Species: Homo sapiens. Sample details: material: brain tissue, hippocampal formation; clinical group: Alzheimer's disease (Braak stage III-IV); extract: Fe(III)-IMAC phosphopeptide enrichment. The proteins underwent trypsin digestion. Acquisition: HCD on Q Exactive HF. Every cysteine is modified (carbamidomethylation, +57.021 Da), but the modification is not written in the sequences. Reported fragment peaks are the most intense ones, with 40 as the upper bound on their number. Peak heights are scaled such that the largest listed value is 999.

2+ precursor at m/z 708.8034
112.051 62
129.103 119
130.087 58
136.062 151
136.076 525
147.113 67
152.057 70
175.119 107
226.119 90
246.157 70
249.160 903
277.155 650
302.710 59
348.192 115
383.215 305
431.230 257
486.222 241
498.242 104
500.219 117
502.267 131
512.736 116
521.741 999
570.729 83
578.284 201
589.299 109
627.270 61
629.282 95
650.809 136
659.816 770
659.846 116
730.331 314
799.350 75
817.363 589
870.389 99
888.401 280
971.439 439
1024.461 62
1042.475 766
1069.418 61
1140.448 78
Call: YLAT(+79.97)ASTMDHAR
Probability: 99%
Modifications: phosphorylation on T4
Molecular formula: C56H90N17O22PS
Calculated monoisotopic mass: 1415.5905 Da
Mass error: +1.3 ppm
Backbone bonds with an ion: 11 of 11
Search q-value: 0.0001
Taxon: Homo sapiens
Measured neutral mass: 1415.592 Da
Order not fixed by the main ion series: none
Assigned peaks: 136.076 [Y immonium]; 175.119 [y1]; 246.157 [y2]; 249.160 [a2]; 277.155 [b2]; 348.192 [b3]; 383.215 [y3]; 431.230 [b4-98]; 486.222 [y9-98(2+)]; 498.242 [y4]; 502.267 [b5-98]; 521.741 [y10-98(2+)]; 570.729 [y10(2+)]; 578.284 [y11-98(2+)]; 589.299 [b6-98]; 627.270 [y11(2+)]; 629.282 [y5]; 659.816 [precursor-98(2+)]; 730.331 [y6]; 799.350 [y7-18]; 817.363 [y7]; 870.389 [y8-18]; 888.401 [y8]; 971.439 [y9-98]; 1042.475 [y10-98]; 1069.418 [y9]; 1140.448 [y10]